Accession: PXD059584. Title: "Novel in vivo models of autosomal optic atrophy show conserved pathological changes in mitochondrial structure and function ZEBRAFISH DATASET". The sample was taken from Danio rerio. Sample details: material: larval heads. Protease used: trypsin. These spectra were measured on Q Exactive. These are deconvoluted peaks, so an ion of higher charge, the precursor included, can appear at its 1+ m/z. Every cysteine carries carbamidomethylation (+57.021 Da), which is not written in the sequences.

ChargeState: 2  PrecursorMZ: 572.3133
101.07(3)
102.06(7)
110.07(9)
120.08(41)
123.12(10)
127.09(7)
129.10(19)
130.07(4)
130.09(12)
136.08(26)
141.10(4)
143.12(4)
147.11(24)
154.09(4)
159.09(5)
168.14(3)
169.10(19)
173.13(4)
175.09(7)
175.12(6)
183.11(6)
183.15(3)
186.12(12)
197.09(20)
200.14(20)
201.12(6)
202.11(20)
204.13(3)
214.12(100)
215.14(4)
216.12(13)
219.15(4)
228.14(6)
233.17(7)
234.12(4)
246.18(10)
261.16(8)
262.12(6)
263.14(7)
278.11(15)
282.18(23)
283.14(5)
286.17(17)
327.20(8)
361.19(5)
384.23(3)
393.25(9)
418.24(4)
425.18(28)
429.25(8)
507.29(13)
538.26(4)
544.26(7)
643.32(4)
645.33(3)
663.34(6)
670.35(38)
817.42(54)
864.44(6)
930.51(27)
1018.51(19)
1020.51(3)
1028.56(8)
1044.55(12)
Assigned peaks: [(214.12, "b2"), (817.42, "y6"), (120.08, "F immonium"), (670.35, "y5"), (425.18, "int. FYN"), (930.51, "y7"), (136.08, "Y immonium"), (147.11, "y1"), (197.09, "b2-NH3"), (200.14, "int. NI-CO"), (129.10, "y1-H2O"), (278.11, "int. YN"), (507.29, "y4"), (130.09, "y1-NH3"), (186.12, "a2"), (1044.55, "y8"), (246.18, "y2"), (393.25, "y3"), (327.20, "b3"), (261.16, "int. IF"), (233.17, "int. IF-CO"), (262.12, "int. NF"), (228.14, "int. NI"), (361.19, "int. NFV"), (234.12, "int. NF-CO"), (538.26, "int. NIFY")]
Candidate sequences:
1. VNIFYNFVK, secure, 99%
Chemical formula: C57H82N12O13 | Theoretical neutral mass: 1142.6124 Da | Precursor mass error: -0.3 ppm | Explained intensity: 65% | Bonds covered: 8 of 8 | Organism: Danio rerio | Precursor neutral mass: 1142.612 Da